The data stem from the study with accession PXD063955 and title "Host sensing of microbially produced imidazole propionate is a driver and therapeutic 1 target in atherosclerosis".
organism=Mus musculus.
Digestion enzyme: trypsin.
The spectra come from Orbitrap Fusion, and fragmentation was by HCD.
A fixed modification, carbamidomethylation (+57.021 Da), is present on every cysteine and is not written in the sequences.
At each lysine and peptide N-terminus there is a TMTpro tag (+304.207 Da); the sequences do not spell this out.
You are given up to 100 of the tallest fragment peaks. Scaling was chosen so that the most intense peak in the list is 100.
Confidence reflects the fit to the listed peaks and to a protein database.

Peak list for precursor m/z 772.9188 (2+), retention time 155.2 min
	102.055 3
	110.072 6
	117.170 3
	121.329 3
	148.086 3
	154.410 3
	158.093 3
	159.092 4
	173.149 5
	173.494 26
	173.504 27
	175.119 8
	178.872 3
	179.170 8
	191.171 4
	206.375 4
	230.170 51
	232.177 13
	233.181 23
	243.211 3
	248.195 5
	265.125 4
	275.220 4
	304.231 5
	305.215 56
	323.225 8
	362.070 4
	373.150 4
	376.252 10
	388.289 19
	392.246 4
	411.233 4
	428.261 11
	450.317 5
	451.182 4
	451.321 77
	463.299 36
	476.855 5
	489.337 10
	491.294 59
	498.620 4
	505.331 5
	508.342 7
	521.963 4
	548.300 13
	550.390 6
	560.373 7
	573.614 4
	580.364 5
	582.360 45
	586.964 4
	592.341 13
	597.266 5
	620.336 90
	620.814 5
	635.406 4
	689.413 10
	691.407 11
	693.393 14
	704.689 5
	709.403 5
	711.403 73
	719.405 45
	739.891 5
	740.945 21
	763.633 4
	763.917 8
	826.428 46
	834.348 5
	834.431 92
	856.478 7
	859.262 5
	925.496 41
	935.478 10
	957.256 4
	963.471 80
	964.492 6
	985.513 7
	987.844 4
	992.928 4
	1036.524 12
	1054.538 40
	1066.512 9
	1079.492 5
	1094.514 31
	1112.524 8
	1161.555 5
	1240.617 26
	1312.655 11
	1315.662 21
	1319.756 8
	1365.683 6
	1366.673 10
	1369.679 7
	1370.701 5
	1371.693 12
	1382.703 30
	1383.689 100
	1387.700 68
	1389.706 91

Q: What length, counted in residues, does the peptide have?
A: It contains 7 residues.

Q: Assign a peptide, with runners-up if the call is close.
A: WEVDEMK
How sure: high

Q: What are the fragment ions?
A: 102.055 [Imm-E], 159.092 [Imm-W], 305.215 [intact tag], 451.321 [y1], 463.299 [a1], 491.294 [b1], 582.360 [y2], 592.341 [a2], 620.336 [b2], 691.407 [a3], 693.393 [y3-H2O], 711.403 [y3], 719.405 [b3], 763.917 [precursor-H2O++], 826.428 [y4], 834.431 [b4], 925.496 [y5], 935.478 [a5], 963.471 [b5], 1036.524 [y6-H2O], 1054.538 [y6], 1066.512 [a6], 1094.514 [b6]

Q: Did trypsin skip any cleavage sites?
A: None were missed.